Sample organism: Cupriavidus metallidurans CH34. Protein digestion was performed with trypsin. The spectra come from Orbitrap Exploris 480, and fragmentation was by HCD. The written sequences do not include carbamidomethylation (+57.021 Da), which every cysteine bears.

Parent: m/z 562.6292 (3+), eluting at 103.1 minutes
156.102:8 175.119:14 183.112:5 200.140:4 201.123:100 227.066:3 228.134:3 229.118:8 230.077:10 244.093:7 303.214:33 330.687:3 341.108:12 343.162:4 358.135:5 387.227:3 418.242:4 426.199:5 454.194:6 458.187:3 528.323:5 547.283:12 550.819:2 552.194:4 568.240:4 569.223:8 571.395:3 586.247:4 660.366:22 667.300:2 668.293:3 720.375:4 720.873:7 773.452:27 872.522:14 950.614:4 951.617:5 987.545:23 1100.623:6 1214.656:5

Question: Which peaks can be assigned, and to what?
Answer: y1+ +R (175.119); y2+ +K (303.214); y3+ +D (418.242); y4+ +E (547.283); y5+ +L (660.366); y5++ (330.687); y6+ +L (773.452); y6++ (387.227); y7+ +V (872.522); y8+ +D (987.545); y9+ +L (1100.623); y9++ (550.819); b2+ +DI (229.118); b5+ +QDN (586.247); y12-H2O++ (720.375); y12-NH3++ (720.873); b4-H2O+ (454.194); b5-H2O+ (568.240); b5-NH3+ (569.223); a2+ (201.123); internal-NL-CO (200.140); internal-NL (228.134); internal-DN (230.077); internal-QD (244.093); internal-DNL (343.162); internal-QDN (358.135); internal-DNLD (458.187)

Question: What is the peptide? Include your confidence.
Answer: DIQDNLDVLLEDKR
Estimated confidence: confident
Other candidates: n/a

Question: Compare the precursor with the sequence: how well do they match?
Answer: m/z calculated: 562.6283. Resulting error: +1.5 ppm.